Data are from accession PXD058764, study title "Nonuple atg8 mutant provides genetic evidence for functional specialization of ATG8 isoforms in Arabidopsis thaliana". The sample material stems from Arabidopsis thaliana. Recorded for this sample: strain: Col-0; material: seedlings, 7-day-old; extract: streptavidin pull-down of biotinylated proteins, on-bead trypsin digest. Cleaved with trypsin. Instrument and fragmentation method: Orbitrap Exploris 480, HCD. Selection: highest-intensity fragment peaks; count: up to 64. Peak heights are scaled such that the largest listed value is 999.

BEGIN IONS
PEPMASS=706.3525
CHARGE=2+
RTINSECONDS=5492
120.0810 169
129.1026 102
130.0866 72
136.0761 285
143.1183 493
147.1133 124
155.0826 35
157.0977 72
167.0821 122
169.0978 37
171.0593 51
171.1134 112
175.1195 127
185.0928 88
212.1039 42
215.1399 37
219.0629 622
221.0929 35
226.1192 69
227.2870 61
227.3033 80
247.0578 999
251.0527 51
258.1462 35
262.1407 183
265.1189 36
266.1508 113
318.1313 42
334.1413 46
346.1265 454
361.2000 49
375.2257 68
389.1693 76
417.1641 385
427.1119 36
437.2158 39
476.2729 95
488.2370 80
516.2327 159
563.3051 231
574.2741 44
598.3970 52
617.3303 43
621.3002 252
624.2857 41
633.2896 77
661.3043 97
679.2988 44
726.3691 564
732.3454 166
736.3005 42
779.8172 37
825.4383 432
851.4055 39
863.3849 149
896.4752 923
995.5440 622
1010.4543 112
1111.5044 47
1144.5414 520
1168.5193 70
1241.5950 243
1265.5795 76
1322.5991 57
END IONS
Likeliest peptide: GIPC[Methylthio]VAVYSTIDK
Confidence: confident
Mods: methylthio (MMTS) blocking on C4
Molecular formula: C62H102N14O19S2
Calculated monoisotopic mass: 1410.6887 Da
Matched intensity: 76%
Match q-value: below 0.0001
Measured neutral mass: 1410.690 Da
Cleavage: one end was not made by the enzyme
Fragment matches:
- y1-H2O, 129.1026
- y1-NH3, 130.0866
- immonium Y, 136.0761
- a2, 143.1183
- y1, 147.1133
- b2, 171.1134
- int(TI), 215.1399
- int(PC[Methylthio]-CO), 219.0629
- int(PC[Methylthio]), 247.0578
- y2, 262.1407
- int(PC[Methylthio]V), 346.1265
- y3, 375.2257
- a4, 389.1693
- b4, 417.1641
- y4, 476.2729
- a5, 488.2370
- b5, 516.2327
- y5, 563.3051
- y11++, 621.3002
- int(PC[Methylthio]VAVY), 679.2988
- y6, 726.3691
- y7, 825.4383
- y8, 896.4752
- y9, 995.5440
- y10, 1144.5414
- y11, 1241.5950